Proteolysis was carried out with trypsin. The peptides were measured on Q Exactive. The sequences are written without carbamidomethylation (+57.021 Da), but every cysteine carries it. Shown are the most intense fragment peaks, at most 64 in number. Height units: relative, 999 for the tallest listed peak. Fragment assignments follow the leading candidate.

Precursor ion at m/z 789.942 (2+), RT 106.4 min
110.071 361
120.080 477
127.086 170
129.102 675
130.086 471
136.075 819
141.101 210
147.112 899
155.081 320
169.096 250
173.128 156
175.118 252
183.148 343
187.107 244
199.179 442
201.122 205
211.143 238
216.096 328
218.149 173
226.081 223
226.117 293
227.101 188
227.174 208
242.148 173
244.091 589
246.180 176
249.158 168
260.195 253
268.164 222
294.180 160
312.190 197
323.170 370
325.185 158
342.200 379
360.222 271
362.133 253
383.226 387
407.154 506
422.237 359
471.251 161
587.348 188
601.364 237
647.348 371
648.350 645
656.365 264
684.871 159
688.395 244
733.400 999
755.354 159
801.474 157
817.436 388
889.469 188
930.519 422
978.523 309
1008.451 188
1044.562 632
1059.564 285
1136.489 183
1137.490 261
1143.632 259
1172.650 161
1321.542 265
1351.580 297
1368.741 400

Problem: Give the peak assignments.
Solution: y(1) +K (147.112), y(2) +V (246.180), y(3) +N (360.222), y(5) +LQ (601.364), y(7) +SE (817.436), y(8) +L (930.519), y(9) +N (1044.562), y(10) +V (1143.632), y(12) 2+ +PA (656.365), y(13) +G (1368.741), y(13) 2+ (684.871), y(14) 2+ +P (733.400), b(2) +LP (211.143), b(3) +G (268.164), b(10) (978.523), y(1)-H2O (129.102), y(1)-NH3 (130.086), y(4)-NH3 (471.251), a(2) (183.148), int. GPA (226.117), int. PGPA (323.170), int. GPAV (325.185), int. PGPAV (422.237)

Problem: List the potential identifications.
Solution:
1) LPGPAVNLSELQNVK, 90%

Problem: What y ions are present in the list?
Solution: y1, y2, y3, y5, y7, y8, y9, y10, y12, y13 and y14.